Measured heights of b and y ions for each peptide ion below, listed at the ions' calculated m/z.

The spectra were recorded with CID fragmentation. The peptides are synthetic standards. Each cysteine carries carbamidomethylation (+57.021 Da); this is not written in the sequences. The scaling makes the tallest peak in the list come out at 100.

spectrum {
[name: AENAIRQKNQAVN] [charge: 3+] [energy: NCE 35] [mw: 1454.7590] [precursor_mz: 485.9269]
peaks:
(201.087, 4) b2;(232.129, 1) y2;(315.130, 1) b3;(386.167, 2) b4;(431.225, 1) y4;
(479.265, 4) y8++;(499.251, 1) b5;(535.807, 5) y9++;(571.325, 3) y10++;(577.307, 1) b10++;
(612.826, 12) b11++;(628.347, 21) y11++;(655.352, 2) b6;(662.360, 100) b12++;(692.868, 1) y12++
}

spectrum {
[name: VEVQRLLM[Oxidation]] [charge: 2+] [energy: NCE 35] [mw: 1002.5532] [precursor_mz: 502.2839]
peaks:
(166.053, 26) y1;(229.118, 57) b2;(279.137, 25) y2;(328.187, 12) b3;(363.219, 1) b6++;
(388.228, 50) y6++;(392.221, 9) y3;(419.761, 5) b7++;(452.750, 5) y7++;(456.245, 12) b4;
(548.323, 27) y4;(612.346, 13) b5;(676.381, 44) y5;(725.430, 37) b6;(775.449, 100) y6;
(838.515, 79) b7;(904.492, 5) y7
}

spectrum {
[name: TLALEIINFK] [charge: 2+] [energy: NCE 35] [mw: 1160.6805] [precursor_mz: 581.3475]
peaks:
(215.139, 24) b2;(286.176, 22) b3;(294.181, 7) y2;(399.260, 12) b4;(408.224, 34) y3;
(438.763, 2) y7++;(474.282, 7) y8++;(521.308, 27) y4;(528.303, 15) b5;(530.824, 3) y9++;
(634.392, 27) y5;(641.387, 18) b6;(754.471, 19) b7;(763.435, 51) y6;(868.514, 5) b8;
(876.519, 35) y7;(947.556, 100) y8;(1015.582, 4) b9
}

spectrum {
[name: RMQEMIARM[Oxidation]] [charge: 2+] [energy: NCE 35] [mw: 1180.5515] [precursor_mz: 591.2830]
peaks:
(288.149, 1) b2;(393.191, 2) y3;(395.191, 2) b6++;(416.207, 3) b3;(430.710, 2) b7++;
(447.712, 2) y7++;(506.276, 3) y4;(508.760, 100) b8++;(513.232, 1) y8++;(545.250, 36) b4;
(637.316, 16) y5;(676.291, 11) b5;(766.359, 1) y6;(789.375, 26) b6;(860.412, 19) b7;
(894.417, 2) y7;(1016.513, 7) b8;(1025.458, 7) y8
}

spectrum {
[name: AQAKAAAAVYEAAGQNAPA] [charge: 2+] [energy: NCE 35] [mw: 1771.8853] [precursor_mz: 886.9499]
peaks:
(372.188, 2) y4;(399.235, 1) b4;(470.272, 2) b5;(537.783, 2) b11++;(541.309, 5) b6;
(557.268, 4) y6;(573.301, 6) b12++;(608.820, 1) b13++;(612.346, 9) b7;(628.305, 5) y7;
(683.383, 12) b8;(699.342, 7) y8;(701.360, 3) b15++;(751.884, 1) y16++;(758.381, 14) b16++;
(782.452, 34) b9;(787.402, 5) y17++;(793.900, 100) b17++;(828.385, 9) y9;(842.426, 12) b18++;
(851.431, 8) y18++;(945.515, 11) b10;(991.448, 29) y10;(1074.558, 12) b11;(1090.516, 7) y11;
(1145.595, 9) b12;(1161.553, 4) y12;(1216.632, 17) b13;(1232.591, 4) y13;(1273.654, 2) b14;
(1303.628, 1) y14;(1374.665, 2) y15;(1401.712, 6) b15;(1515.755, 3) b16;(1586.792, 14) b17
}

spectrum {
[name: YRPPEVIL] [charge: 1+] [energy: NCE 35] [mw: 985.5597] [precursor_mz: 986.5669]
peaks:
(320.172, 8) b2;(514.277, 2) b4;(570.350, 3) y5;(643.320, 27) b5;(667.403, 100) y6;
(742.388, 12) b6;(823.504, 2) y7;(855.472, 35) b7
}